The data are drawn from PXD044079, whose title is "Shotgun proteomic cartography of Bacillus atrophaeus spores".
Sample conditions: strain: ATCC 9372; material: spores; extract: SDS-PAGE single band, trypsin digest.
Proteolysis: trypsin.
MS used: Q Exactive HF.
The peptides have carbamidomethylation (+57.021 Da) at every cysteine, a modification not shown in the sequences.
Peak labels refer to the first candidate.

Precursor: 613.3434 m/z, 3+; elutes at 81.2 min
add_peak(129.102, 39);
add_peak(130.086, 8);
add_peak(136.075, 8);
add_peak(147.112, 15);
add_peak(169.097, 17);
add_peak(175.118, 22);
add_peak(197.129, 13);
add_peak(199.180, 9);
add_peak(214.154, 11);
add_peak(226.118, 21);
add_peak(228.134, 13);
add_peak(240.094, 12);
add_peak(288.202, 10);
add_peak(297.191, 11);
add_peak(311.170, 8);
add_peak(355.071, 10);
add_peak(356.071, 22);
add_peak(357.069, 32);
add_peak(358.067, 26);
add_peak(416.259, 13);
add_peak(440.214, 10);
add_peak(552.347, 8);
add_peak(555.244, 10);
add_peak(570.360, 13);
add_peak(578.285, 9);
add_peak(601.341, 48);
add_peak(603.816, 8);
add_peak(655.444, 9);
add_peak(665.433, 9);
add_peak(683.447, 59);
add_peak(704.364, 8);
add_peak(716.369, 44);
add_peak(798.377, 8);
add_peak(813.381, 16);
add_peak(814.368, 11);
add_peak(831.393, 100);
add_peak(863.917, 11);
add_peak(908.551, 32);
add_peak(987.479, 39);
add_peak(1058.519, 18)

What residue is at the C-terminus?
R, that is, arginine.

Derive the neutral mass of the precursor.
Result 1837.008 Da; calc: (m/z − 1.00728) × 3.

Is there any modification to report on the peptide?
No, none.

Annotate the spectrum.
175.118 [y1 +R], 288.202 [y2 +L], 416.259 [y3 +Q], 601.341 [y5 +GQ], 716.369 [y6 +D], 831.393 [y7 +D], 987.479 [y9 +GV], 1058.519 [y10 +A], 578.285 [y11 2+ +P], 570.360 [b5], 683.447 [b6 +I], 908.551 [b9 +PAG], 813.381 [y7-H2O], 814.368 [y7-NH3], 552.347 [b5-H2O], 665.433 [b6-H2O], 655.444 [a6], 169.097 [int(PA)], 226.118 [int(PAG)], 228.134 [int(IN)], 440.214 [int(PAGVD)]

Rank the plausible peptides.
KINITIPAGVDDGQQLR
Reliability: confident

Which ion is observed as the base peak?
The ion y7 gives the peak at m/z 831.393; it corresponds to the last 7 residues (DDGQQLR), charge 1+.